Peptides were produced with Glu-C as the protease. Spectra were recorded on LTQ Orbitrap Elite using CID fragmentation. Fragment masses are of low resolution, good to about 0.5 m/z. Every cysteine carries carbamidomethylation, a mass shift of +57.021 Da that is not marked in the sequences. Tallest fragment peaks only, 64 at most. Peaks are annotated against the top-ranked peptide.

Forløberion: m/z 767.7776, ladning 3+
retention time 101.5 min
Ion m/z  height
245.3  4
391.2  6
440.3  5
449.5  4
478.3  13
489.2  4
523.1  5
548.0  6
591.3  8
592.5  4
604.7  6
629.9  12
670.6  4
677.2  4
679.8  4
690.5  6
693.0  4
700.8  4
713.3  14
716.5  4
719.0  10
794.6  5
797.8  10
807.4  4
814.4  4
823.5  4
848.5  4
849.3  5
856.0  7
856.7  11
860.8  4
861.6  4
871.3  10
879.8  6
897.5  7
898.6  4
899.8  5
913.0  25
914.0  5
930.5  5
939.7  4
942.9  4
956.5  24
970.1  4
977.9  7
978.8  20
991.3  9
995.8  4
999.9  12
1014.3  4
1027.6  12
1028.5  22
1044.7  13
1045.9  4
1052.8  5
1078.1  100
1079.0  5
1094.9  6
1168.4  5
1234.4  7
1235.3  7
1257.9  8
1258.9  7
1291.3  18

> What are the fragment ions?
391.2: y3+ +SRE
478.3: y4+ +S
591.3: y5+ +L
690.5: y6+ +V
848.5: y8+ +SA
1044.7: y10+ +PV
794.6: b8+
1094.9: b12+
548.0: b12++
1257.9: b13+ +Y
913.0: b19++
956.5: b20++ +S
999.9: b21++ +S
1078.1: b22++ +R
1027.6: y10-NH3+
978.8: b11-NH3+
797.8: b17-H2O++
1258.9: b13+ isotope

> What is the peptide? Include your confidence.
VVILGKAISGGVYPVSAVLSSRE (0.99)

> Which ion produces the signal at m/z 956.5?
Peak m/z 956.5 -> b20++: the first 20 residues (VVILGKAISGGVYPVSAVLS), charge 2+.

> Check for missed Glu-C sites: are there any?
No site was missed.